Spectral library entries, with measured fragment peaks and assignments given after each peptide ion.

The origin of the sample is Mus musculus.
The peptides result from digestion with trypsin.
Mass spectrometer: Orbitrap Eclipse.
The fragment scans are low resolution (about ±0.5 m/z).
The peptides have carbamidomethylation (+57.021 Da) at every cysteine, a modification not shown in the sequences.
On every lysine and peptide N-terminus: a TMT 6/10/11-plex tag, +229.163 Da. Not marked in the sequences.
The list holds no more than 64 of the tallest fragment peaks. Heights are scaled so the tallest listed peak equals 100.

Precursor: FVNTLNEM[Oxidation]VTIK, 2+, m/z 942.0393
  [219.13, 4]
  [221.14, 4]
  [227.13, 4]
  [229.34, 5]
  [230.19, 100]
  [248.26, 16]
  [273.27, 7]
  [301.27, 7]
  [313.31, 6]
  [315.12, 4]
  [330.30, 4]
  [345.20, 12]
  [349.26, 23] = a1
  [376.27, 45] = y1
  [377.25, 48] = b1
  [428.12, 4]
  [430.20, 5]
  [430.86, 5]
  [448.42, 11] = a2
  [458.27, 12] = b2-H2O
  [476.29, 21] = b2
  [489.43, 16] = y2
  [493.09, 4]
  [508.15, 5]
  [544.28, 5]
  [545.25, 5]
  [557.33, 10]
  [562.33, 4] = a3
  [571.94, 6]
  [575.30, 4]
  [590.49, 47] = y3
  [616.35, 8]
  [626.34, 6]
  [639.31, 6]
  [647.25, 4]
  [663.34, 9] = a4
  [673.50, 9] = b4-H2O
  [689.43, 8] = y4
  [690.37, 4] = y4 isotope
  [691.46, 22] = b4
  [703.56, 7]
  [704.61, 9] = y10^2
  [772.49, 13]
  [776.52, 7] = a5
  [789.57, 4]
  [804.47, 15] = b5
  [805.27, 4]
  [820.41, 5]
  [833.61, 9]
  [867.16, 5]
  [869.20, 9]
  [873.66, 7]
  [890.68, 6]
  [901.41, 15] = b6-NH3
  [910.02, 19]
  [918.48, 13] = b6
  [919.38, 4] = b6 isotope
  [1015.55, 6]
  [1019.57, 8] = a7
  [1020.51, 4]
  [1047.56, 13] = b7
  [1128.79, 5]
  [1130.66, 10]
  [1229.80, 8]
Confidence: 99%

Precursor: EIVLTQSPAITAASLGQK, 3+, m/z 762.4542
  [230.21, 34]
  [231.07, 6]
  [248.22, 5]
  [254.16, 8]
  [256.15, 14]
  [282.22, 9]
  [299.16, 5]
  [313.15, 8]
  [359.27, 9] = b1 or y1-NH3
  [365.18, 25]
  [366.13, 7]
  [376.32, 39] = y1
  [377.29, 10] = y1 isotope
  [383.21, 9]
  [384.35, 24]
  [393.17, 12]
  [448.42, 9]
  [458.12, 7]
  [472.29, 18] = b2
  [492.01, 37]
  [500.62, 10]
  [501.24, 11]
  [504.37, 27] = y2
  [505.35, 9] = y2 isotope
  [540.65, 15]
  [560.60, 10]
  [561.38, 100] = y3
  [562.35, 31] = y3 isotope
  [571.43, 55] = b3
  [572.50, 9] = b3 isotope
  [584.95, 10] = b9^2
  [612.40, 5]
  [641.37, 6] = b10^2
  [674.45, 26] = y4
  [675.42, 9] = y4 isotope
  [684.51, 58] = b4
  [685.46, 13] = b4 isotope
  [686.57, 7]
  [691.68, 6]
  [692.64, 6]
  [767.36, 14]
  [768.42, 7]
  [785.42, 32] = b5
  [786.23, 14] = b5 isotope
  [832.52, 38] = y6
  [833.58, 10] = y6 isotope
  [885.55, 7]
  [895.53, 13] = b6-H2O
  [896.49, 9]
  [903.47, 16] = y7
  [904.46, 9] = y7 isotope
  [913.60, 28] = b6
  [914.57, 18] = b6 isotope
  [915.58, 7]
  [972.50, 6]
  [982.55, 24] = b7-H2O
  [983.51, 13] = b7-H2O isotope
  [1000.57, 60] = b7
  [1001.65, 42] = b7 isotope
  [1002.70, 6]
  [1004.56, 18] = y8
  [1005.62, 14] = y8 isotope
  [1168.60, 18] = b9
  [1169.57, 10] = b9 isotope
Confidence: 99%

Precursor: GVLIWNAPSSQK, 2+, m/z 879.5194
  [214.27, 2]
  [230.15, 59]
  [231.00, 7]
  [244.17, 3]
  [248.31, 6]
  [259.24, 7] = a1
  [287.25, 31] = b1
  [289.31, 4]
  [300.07, 6]
  [301.06, 4]
  [330.25, 6]
  [358.30, 50] = a2
  [359.29, 6]
  [372.28, 5]
  [376.31, 21] = y1
  [385.24, 10]
  [386.27, 80] = b2
  [387.22, 6] = b2 isotope
  [414.34, 3]
  [434.09, 3]
  [457.68, 4]
  [471.43, 21] = a3
  [487.29, 5] = y2-NH3
  [489.36, 4]
  [498.38, 11]
  [499.38, 100] = b3
  [500.44, 8] = b3 isotope
  [504.34, 12] = y2
  [584.49, 19] = a4
  [591.49, 16] = y3
  [612.47, 62] = b4
  [613.78, 5]
  [617.44, 4]
  [618.83, 3]
  [620.62, 3]
  [660.38, 3] = y4-H2O
  [678.44, 10] = y4
  [689.68, 3]
  [692.29, 3]
  [757.38, 5] = y5-H2O
  [770.50, 9] = a5
  [775.56, 93] = y5
  [776.96, 3]
  [798.47, 18] = b5
  [799.44, 7] = b5 isotope
  [800.22, 4]
  [846.55, 31] = y6
  [847.61, 5] = y6 isotope
  [856.46, 3]
  [870.82, 5]
  [884.63, 5] = a6
  [912.58, 35] = b6
  [913.51, 10] = b6 isotope
  [943.53, 7] = y7-NH3
  [955.50, 7]
  [960.55, 24] = y7
  [971.67, 3]
  [983.61, 19] = b7
  [1129.59, 5] = y8-NH3
  [1146.59, 29] = y8
  [1147.52, 6] = y8 isotope
  [1259.64, 9] = y9
  [1372.65, 3]
  [1373.61, 3]
Confidence: 99%

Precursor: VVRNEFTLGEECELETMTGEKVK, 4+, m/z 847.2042
  [230.17, 99]
  [231.12, 16]
  [290.11, 18]
  [301.26, 15] = a1
  [376.30, 55] = y1
  [400.51, 29]
  [414.13, 27]
  [417.17, 35]
  [475.29, 22] = y2
  [509.96, 31] = y5^2
  [530.03, 29]
  [538.19, 20]
  [538.91, 21]
  [544.20, 16]
  [560.65, 58] = y6^2
  [594.85, 30] = b8^2
  [595.64, 17]
  [623.56, 29] = b9^2
  [624.51, 17]
  [625.96, 26] = y7^2
  [627.12, 15]
  [674.36, 33]
  [676.65, 90] = y8^2
  [677.87, 25]
  [688.07, 67] = b10^2
  [689.11, 27]
  [738.52, 23]
  [740.70, 32]
  [741.48, 18]
  [742.09, 15]
  [744.32, 16]
  [752.65, 95] = b11^2
  [797.44, 35] = y10^2
  [798.21, 37]
  [819.17, 35]
  [832.50, 36] = y3 or b12^2
  [833.46, 44]
  [836.53, 36]
  [843.23, 53]
  [883.35, 30]
  [897.23, 100] = b13^2
  [898.06, 25]
  [898.79, 15]
  [941.64, 23]
  [942.77, 18]
  [948.43, 17]
  [953.97, 27] = b14^2
  [957.56, 15] = b6-NH3
  [971.49, 18] = b21^3
  [997.68, 17] = y13-H2O^2
  [1006.78, 19] = y13^2
  [1018.65, 78] = y5
  [1019.87, 23]
  [1053.32, 24]
  [1060.50, 21]
  [1071.59, 21]
  [1072.58, 21]
  [1077.55, 71]
  [1078.41, 66]
  [1099.96, 30] = y15^2
  [1119.75, 18] = y6
  [1120.61, 30]
  [1352.69, 17]
  [1375.69, 16]
Confidence: 99%

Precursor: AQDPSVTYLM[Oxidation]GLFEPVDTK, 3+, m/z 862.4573
  [205.13, 15]
  [230.31, 31]
  [237.20, 9]
  [254.19, 7]
  [261.19, 10]
  [265.13, 7]
  [277.21, 9]
  [301.22, 11] = b1
  [312.23, 5]
  [318.22, 27]
  [319.19, 6]
  [364.89, 7] = b5^2
  [376.33, 27] = y1
  [394.97, 15] = y5^2
  [405.38, 14]
  [429.38, 10] = b2
  [446.57, 6]
  [447.29, 8]
  [456.01, 67]
  [464.83, 14]
  [477.39, 75] = y2
  [478.43, 15] = y2 isotope
  [523.36, 8]
  [537.56, 36]
  [543.67, 7]
  [544.33, 92] = b3
  [545.36, 26] = b3 isotope
  [546.61, 12]
  [592.38, 41] = y3
  [593.75, 25]
  [667.26, 6] = b10-H2O^2
  [673.06, 9]
  [691.48, 12] = y4
  [692.58, 7]
  [710.44, 13] = b5-H2O
  [711.43, 7]
  [728.41, 25] = b5
  [729.43, 15] = b5 isotope
  [788.52, 100] = y5
  [789.50, 52] = y5 isotope
  [790.47, 9]
  [799.49, 12] = a6
  [800.42, 7]
  [809.53, 9] = b6-H2O
  [827.46, 28] = b6
  [828.33, 17] = b6 isotope
  [899.48, 9] = b14^2 or y6-H2O
  [900.54, 8]
  [910.54, 41] = b7-H2O
  [911.47, 20]
  [917.55, 21] = y6
  [918.48, 9] = y6 isotope
  [928.48, 36] = b7
  [929.49, 27]
  [1050.44, 7]
  [1063.57, 8] = a8
  [1064.57, 37] = y7
  [1065.60, 19] = y7 isotope
  [1073.56, 10] = b8-H2O
  [1074.47, 10]
  [1091.59, 37] = b8
  [1092.57, 25] = b8 isotope
  [1204.63, 16] = b9
  [1205.75, 14] = b9 isotope
Confidence: 99%